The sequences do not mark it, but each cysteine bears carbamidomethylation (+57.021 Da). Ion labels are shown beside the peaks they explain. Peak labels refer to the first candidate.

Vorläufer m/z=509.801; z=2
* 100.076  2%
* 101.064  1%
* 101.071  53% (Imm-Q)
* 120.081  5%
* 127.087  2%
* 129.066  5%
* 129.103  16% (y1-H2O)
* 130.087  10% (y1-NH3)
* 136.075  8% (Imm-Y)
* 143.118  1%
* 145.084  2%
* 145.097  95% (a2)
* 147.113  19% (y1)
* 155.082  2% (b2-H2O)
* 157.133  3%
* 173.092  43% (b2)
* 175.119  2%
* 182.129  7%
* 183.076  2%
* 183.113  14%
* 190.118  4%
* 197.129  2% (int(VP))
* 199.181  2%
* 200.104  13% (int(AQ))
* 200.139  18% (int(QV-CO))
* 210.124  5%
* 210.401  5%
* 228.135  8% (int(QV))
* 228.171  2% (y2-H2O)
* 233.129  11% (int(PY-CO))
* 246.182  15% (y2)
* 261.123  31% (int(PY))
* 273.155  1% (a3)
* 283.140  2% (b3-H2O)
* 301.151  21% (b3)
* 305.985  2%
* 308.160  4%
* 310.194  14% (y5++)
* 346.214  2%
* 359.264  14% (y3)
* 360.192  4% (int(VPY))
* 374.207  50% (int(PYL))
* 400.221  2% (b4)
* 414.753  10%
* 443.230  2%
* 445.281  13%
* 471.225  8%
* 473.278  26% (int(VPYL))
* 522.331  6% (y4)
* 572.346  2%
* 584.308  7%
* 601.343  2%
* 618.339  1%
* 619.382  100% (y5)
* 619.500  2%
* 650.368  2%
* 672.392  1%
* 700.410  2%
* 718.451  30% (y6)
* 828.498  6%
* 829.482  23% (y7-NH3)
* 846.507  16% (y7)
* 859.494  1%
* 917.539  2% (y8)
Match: TAQVPYLVK (prob. 99%)
Formula: C48H79N11O13 | Calculated monoisotopic mass: 1017.5859 Da | Matched intensity: 84% | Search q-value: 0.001 | Organism: Clostridioides difficile | Measured neutral mass: 1017.587 Da | Peptide ends: one end was not made by the enzyme | Order taken from the database: none

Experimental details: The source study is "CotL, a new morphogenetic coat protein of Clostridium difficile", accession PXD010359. Sample species: Clostridioides difficile 630. Sample conditions: strain: 630; material: spores; extract: total spore proteins, urea 8 M. The digesting enzyme was trypsin. Spectra from Q Exactive HF, fragmentation method HCD.